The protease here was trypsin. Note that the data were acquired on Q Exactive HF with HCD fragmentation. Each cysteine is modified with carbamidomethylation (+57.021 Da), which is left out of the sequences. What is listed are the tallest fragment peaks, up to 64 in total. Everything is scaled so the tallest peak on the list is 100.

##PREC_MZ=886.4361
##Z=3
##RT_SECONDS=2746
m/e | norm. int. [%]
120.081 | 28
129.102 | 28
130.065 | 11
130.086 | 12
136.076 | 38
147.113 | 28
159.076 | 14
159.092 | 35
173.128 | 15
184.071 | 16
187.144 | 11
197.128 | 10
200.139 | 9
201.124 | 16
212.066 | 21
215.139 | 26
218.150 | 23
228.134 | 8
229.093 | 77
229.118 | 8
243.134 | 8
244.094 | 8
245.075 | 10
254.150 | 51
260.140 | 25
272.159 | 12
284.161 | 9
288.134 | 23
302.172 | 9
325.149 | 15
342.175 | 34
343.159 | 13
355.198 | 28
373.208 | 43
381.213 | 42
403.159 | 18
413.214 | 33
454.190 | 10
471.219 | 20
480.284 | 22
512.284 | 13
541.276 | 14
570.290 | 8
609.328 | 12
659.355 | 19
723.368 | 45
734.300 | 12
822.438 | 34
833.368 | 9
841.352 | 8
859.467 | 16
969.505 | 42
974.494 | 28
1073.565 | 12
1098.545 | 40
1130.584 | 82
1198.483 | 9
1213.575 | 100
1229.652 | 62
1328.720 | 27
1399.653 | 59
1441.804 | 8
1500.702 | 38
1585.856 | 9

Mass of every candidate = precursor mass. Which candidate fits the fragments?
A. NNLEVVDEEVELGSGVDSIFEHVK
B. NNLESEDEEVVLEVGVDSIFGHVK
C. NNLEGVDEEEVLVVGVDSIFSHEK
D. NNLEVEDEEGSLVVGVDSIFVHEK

NNLEVEDEEGSLVVGVDSIFVHEK, choice D. b and y ions that find a matching peak: 11 for A, 4 for B, 5 for C and 16 for D.

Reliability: 99%
Peak identities: {"1130.584": "y10", "229.093": "b2", "1229.652": "y11", "342.175": "b3", "413.214": "y3", "147.113": "y1", "120.081": "immonium F", "129.102": "y1-H2O", "974.494": "y8", "1328.720": "y12", "212.066": "b2-NH3", "471.219": "b4", "659.355": "y5", "859.467": "y7", "325.149": "b3-NH3", "512.284": "y4", "1073.565": "y9", "130.086": "y1-NH3", "454.190": "b4-NH3", "1585.856": "y15", "1198.483": "b11-H2O", "1441.804": "y13", "570.290": "b5"}